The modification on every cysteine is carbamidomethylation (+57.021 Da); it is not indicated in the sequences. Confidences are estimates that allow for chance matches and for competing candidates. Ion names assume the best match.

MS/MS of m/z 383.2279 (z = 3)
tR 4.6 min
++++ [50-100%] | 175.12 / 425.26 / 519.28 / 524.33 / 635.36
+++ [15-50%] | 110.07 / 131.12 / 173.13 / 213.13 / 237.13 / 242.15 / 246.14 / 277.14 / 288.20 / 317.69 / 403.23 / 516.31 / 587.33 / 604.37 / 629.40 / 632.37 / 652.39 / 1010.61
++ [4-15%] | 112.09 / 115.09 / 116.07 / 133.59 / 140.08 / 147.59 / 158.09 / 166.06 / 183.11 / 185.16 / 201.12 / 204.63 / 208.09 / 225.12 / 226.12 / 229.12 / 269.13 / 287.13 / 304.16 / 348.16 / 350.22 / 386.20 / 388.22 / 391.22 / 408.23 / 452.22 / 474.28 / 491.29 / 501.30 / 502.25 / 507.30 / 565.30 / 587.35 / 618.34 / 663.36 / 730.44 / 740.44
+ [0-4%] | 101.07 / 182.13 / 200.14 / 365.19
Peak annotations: 175.12 is y1; 519.28 is b4; 110.07 is immonium H; 403.23 is y3; 516.31 is y4; 604.37 is a5; 632.37 is b5; 277.14 is b2-NH3; 1010.61 is y8; 629.40 is y5; 304.16 is y2; 158.09 is y1-NH3; 287.13 is y2-NH3; 391.22 is b3; 491.29 is a4; 147.59 is b2^2+; 112.09 is immonium R-NH3; 502.25 is b4-NH3; 386.20 is y3-NH3; 101.07 is immonium Q
Sequence: HRPQLLVER
Certainty: 0.99
Runners-up: none found
Mods: none; Molecular formula: C50H86N18O13; Mass error: -0.3 ppm; Stretches of unproven order: none

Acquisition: Conditions of this sample: material: cells. Enzymatic digestion was performed using trypsin. Run on Orbitrap Fusion Lumos.